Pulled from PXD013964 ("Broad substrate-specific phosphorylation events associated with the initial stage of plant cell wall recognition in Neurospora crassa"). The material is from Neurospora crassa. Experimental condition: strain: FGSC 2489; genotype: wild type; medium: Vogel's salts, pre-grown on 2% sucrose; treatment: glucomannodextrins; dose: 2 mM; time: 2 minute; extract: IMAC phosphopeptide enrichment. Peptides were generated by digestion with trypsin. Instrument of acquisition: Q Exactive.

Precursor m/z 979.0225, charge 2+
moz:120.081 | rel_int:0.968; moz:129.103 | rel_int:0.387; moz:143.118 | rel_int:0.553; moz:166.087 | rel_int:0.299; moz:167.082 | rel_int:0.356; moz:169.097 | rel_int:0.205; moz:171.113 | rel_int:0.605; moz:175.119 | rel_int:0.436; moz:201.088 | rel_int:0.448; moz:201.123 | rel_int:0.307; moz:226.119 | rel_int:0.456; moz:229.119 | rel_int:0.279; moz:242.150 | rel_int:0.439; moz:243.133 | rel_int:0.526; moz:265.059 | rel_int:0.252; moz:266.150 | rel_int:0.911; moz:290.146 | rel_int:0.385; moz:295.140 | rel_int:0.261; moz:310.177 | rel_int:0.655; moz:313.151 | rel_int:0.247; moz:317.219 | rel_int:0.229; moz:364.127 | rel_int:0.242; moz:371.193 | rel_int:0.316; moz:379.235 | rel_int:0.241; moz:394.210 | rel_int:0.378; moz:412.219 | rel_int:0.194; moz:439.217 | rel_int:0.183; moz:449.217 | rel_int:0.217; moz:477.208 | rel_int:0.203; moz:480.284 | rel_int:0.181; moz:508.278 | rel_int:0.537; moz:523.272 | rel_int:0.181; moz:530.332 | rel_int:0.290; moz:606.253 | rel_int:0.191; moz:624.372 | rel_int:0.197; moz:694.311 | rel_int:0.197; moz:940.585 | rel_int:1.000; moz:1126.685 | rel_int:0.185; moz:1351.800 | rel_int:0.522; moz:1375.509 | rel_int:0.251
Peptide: PS(+79.97)VLEPQSVPTLVNVGLK
Est. probability: 90%
Competing matches: -
Calculated mass: 1956.0333 Da; Precursor mass error: -1.5 ppm; Matched intensity: 45%; Bond coverage: 8 of 17; From protein: Thiamine thiazole synthase (NCU06110, Q1K6I4); Location: 3-20; Organism: Neurospora crassa; Precursor neutral mass: 1956.030 Da; Termini: one end was not made by the enzyme
Assigned peaks:
y1-H2O 129.103
b2-H3PO4 167.082
b2 265.059
b3-H3PO4 266.150
int(PQS-H2O) 295.140
int(PQS) 313.151
y3 317.219
b3 364.127
b4-H3PO4 379.235
int(PQSV) 412.219
a4 449.217
b4 477.208
b5-H3PO4 508.278
y5 530.332
b5 606.253
int(PTLVNV) 624.372
y9 940.585
y11 1126.685
y13 1351.800